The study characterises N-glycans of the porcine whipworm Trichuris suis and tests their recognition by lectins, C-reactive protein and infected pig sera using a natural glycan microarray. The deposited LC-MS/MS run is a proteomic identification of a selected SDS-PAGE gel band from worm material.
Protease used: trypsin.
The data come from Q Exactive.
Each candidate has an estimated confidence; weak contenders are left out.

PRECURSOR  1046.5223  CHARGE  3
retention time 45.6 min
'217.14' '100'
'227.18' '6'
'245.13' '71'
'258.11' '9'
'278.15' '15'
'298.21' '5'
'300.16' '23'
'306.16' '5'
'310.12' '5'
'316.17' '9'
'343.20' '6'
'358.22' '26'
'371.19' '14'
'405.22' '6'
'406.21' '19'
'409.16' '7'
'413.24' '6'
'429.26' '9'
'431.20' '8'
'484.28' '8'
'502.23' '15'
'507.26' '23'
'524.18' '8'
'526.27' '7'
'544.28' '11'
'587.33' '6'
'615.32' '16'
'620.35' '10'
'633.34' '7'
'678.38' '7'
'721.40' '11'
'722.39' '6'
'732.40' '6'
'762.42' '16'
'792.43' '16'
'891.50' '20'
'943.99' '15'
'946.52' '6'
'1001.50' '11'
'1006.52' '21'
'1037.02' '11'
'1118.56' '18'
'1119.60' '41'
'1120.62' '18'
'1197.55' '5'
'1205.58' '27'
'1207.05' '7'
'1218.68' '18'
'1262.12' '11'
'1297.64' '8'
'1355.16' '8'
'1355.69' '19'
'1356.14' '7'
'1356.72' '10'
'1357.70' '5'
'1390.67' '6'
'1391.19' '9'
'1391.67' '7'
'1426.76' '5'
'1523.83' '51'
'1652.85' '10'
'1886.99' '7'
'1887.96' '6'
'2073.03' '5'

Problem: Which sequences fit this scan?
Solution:
  MILADALC[+71.0371]YADSFEPAHVIDVATLTGAMK, very likely, 90%

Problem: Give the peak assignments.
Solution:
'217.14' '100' [a2]
'227.18' '6' [IL internal]
'245.13' '71' [b2]
'258.11' '9' [ADA internal]
'278.15' '15' [y2]
'298.21' '5' [ILA internal]
'300.16' '23' [LAD internal]
'306.16' '5' [PAH internal]
'310.12' '5' [?]
'316.17' '9' [?]
'343.20' '6' [LTGA internal]
'358.22' '26' [b3]
'371.19' '14' [LADA internal]
'405.22' '6' [PAHV internal]
'406.21' '19' [y4]
'409.16' '7' [C[+71.0371]YA internal]
'413.24' '6' [ILAD internal]
'429.26' '9' [b4]
'431.20' '8' [?]
'484.28' '8' [?]
'502.23' '15' [?]
'507.26' '23' [y5]
'524.18' '8' [C[+71.0371]YAD internal]
'526.27' '7' [b5-H2O]
'544.28' '11' [b5]
'587.33' '6' [a6]
'615.32' '16' [b6]
'620.35' '10' [y6]
'633.34' '7' [?]
'678.38' '7' [y13 2+]
'721.40' '11' [y7]
'722.39' '6' [?]
'732.40' '6' [?]
'762.42' '16' [y15 2+]
'792.43' '16' [y8]
'891.50' '20' [y9]
'943.99' '15' [y18 2+]
'946.52' '6' [?]
'1001.50' '11' [y19 2+]
'1006.52' '21' [y10]
'1037.02' '11' [y20 2+]
'1118.56' '18' [y21 2+]
'1119.60' '41' [y11]
'1120.62' '18' [?]
'1197.55' '5' [?]
'1205.58' '27' [y22 2+]
'1207.05' '7' [?]
'1218.68' '18' [y12]
'1262.12' '11' [y23 2+]
'1297.64' '8' [y24 2+]
'1355.16' '8' [y25 2+]
'1355.69' '19' [?]
'1356.14' '7' [?]
'1356.72' '10' [?]
'1357.70' '5' [?]
'1390.67' '6' [y26 2+]
'1391.19' '9' [?]
'1391.67' '7' [?]
'1426.76' '5' [y14]
'1523.83' '51' [y15]
'1652.85' '10' [y16]
'1886.99' '7' [y18]
'1887.96' '6' [?]
'2073.03' '5' [y20]